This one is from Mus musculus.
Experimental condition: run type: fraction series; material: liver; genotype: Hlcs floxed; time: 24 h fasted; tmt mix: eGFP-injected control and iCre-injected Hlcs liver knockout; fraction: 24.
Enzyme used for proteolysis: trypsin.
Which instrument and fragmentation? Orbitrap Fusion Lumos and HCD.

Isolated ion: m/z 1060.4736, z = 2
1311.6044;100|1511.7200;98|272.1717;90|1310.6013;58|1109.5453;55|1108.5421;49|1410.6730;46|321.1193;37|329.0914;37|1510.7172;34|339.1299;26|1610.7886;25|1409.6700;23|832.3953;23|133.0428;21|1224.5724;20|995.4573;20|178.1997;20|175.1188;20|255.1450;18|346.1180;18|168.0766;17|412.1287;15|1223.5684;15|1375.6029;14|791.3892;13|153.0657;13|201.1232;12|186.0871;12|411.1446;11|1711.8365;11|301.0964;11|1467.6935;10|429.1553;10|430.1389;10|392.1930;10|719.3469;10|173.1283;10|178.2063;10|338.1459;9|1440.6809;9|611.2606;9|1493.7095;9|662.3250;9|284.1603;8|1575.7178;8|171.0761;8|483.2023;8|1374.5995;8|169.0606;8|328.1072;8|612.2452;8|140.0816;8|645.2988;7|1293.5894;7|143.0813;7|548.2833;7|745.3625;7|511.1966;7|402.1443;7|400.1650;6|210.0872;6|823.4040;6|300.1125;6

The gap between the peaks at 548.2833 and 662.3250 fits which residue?
Measured gap 114.0417 versus residue mass 114.0429: a match to asparagine (N).

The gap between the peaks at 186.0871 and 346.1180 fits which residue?
A residue mass of 160.0306, that of cysteine (C) with carbamidomethylation, matches the observed gap of 160.0309.

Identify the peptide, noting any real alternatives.
QGC(cam)TVTVSDLYSM(ox)NFEPR
Confidence in the match: 0.99
Alternatives: none close

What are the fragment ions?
{"y1+": 175.1188, "y2+": 272.1717, "y4+": 548.2833, "y5+": 662.3250, "y11+": 1374.5995, "b2+": 186.0871, "b3+": 346.1180, "y2-NH3+": 255.1450, "y5-NH3+": 645.2988, "y6-CH4SO+": 745.3625, "y7-CH4SO+": 832.3953, "y8-CH4SO+": 995.4573, "y9-CH4SO+": 1108.5421, "y10-CH4SO+": 1223.5684, "y11-CH4SO+": 1310.6013, "y12-CH4SO+": 1409.6700, "y13-CH4SO+": 1510.7172, "b2-H2O+": 168.0766, "b2-NH3+": 169.0606, "b3-H2O+": 328.1072, "b3-NH3+": 329.0914, "b4-H2O+": 429.1553, "b4-NH3+": 430.1389, "b12-H2O+": 1293.5894, "imm(C(cam))": 133.0428, "y9-CH4SO+ isotope": 1109.5453, "y10-CH4SO+ isotope": 1224.5724}

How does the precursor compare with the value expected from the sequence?
Since the calculated m/z is 1060.4748, the error works out to -1.1 ppm.